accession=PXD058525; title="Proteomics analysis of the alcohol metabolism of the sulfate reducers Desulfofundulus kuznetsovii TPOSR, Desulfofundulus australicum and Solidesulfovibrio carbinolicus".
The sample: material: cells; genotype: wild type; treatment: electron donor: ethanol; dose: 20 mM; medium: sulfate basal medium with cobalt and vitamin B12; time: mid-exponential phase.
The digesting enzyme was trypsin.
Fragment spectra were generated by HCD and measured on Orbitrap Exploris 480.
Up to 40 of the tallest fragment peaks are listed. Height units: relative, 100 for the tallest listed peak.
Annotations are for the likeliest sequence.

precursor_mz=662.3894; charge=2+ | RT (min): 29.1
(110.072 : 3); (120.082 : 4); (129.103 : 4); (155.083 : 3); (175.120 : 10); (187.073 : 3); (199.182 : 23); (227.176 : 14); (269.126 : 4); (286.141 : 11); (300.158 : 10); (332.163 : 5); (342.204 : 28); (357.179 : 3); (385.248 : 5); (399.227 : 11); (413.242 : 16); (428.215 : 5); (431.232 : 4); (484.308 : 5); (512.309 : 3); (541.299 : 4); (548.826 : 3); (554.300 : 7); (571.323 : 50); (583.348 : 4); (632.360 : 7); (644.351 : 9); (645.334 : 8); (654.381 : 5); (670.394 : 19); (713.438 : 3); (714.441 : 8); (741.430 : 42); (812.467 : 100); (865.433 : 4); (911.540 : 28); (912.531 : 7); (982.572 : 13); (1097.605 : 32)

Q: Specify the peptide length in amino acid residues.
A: 13 residues long.

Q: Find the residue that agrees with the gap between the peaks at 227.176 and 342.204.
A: Subtraction gives 115.028, which matches the residue mass of aspartate (D) (115.027).

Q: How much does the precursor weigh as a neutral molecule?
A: 1322.764 Da; that is (m/z − 1.00728) times 2.

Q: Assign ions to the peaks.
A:
155.083  internal PG
175.120  y1
187.073  internal DA
199.182  a2
227.176  b2
286.141  internal DAV
300.158  internal LDA
342.204  b3
357.179  internal DAVA
385.248  a4
399.227  internal LDAV
413.242  b4
512.309  b5
554.300  y5-NH3
571.323  y5
583.348  b6
654.381  b7
670.394  y6
741.430  y7
812.467  y8
911.540  y9
982.572  y10
1097.605  y11

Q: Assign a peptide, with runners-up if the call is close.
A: LLDAVAAVPGIER
Confidence in the match: 99%

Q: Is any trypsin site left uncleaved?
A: None.

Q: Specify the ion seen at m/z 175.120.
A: The annotation at m/z 175.120 is y1, which stands for the last residue (R), charge 1+.